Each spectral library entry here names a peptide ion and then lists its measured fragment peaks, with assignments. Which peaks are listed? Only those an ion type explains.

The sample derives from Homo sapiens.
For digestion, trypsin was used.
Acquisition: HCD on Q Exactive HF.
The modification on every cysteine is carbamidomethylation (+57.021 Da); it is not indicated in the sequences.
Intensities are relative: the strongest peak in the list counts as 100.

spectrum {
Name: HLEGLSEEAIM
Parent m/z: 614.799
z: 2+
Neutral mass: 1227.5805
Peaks
86.097: 100 "imm. L/I"
102.055: 28 "imm. E"
104.053: 5 "imm. M"
110.071: 14 "imm. H"
150.058: 8 "y1"
157.133: 1 "int AI-CO"
173.092: 5 "int EA-CO"
185.128: 1 "int AI"
187.071: 2 "int EG"
199.071: 4 "int SE-H2O"
201.087: 5 "int EA"
201.122: 5 "int LS"
217.081: 3 "int SE"
223.156: 4 "a2"
231.098: 1 "int EE-CO"
241.082: 4 "int EE-H2O"
243.134: 2 "int LE"
251.149: 11 "b2"
259.092: 5 "int EE"
263.140: 6 "y2"
300.154: 3 "int LEG"
328.114: 3 "int SEE-H2O"
346.123: 1 "int SEE"
362.181: 4 "b3-H2O"
374.686: 3 "b7-H2O^2"
380.192: 4 "b3"
437.215: 2 "b4"
522.304: 2 "a5"
550.295: 8 "b5"
619.321: 8 "b6-H2O"
637.330: 8 "b6"
738.381: 1 "a7"
748.360: 6 "b7-H2O"
766.371: 17 "b7"
867.412: 4 "a8"
877.406: 3 "b8-H2O"
895.415: 20 "b8"
938.452: 4 "a9"
948.438: 2 "b9-H2O"
966.448: 15 "b9"
}
Chance of being right: 99%